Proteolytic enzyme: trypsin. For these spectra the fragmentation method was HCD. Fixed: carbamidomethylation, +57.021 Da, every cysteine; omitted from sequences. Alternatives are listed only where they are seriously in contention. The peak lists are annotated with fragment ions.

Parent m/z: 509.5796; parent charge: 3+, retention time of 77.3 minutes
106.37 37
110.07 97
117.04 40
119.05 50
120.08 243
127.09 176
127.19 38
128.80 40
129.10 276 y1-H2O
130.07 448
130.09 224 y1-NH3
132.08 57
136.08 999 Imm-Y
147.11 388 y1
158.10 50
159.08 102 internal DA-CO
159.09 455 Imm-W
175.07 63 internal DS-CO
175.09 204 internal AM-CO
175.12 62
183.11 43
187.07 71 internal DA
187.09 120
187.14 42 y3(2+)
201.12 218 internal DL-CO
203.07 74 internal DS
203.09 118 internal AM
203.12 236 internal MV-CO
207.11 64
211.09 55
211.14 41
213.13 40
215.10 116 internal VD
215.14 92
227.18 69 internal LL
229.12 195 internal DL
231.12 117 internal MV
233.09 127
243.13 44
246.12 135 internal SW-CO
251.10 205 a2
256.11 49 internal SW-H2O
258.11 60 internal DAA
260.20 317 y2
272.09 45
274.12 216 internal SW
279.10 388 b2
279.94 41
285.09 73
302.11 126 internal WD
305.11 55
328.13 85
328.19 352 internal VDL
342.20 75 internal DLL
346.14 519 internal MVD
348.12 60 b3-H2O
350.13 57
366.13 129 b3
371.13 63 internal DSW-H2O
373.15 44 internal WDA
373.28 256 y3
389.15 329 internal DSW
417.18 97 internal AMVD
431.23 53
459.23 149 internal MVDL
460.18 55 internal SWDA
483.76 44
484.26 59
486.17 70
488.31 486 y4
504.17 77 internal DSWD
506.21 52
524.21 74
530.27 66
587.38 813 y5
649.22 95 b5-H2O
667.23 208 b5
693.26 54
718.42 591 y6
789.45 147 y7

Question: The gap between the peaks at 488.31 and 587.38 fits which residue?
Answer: They sit 99.07 apart, and that matches valine (V) (residue mass 99.07).

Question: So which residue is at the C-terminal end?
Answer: Lysine [K].

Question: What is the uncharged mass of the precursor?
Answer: A neutral mass of 1525.717 Da follows from (m/z − 1.00728) × 3.

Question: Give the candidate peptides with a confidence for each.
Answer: YDSWDAAMVDLLK (high)

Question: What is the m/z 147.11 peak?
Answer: The ion y1 gives the peak at m/z 147.11; it corresponds to the last residue (K), charge 1+.

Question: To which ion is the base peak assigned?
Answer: The peak at m/z 136.08 is Imm-Y: the immonium ion of tyrosine.

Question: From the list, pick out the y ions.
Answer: y1, y2, y3, y4, y5, y6 and y7.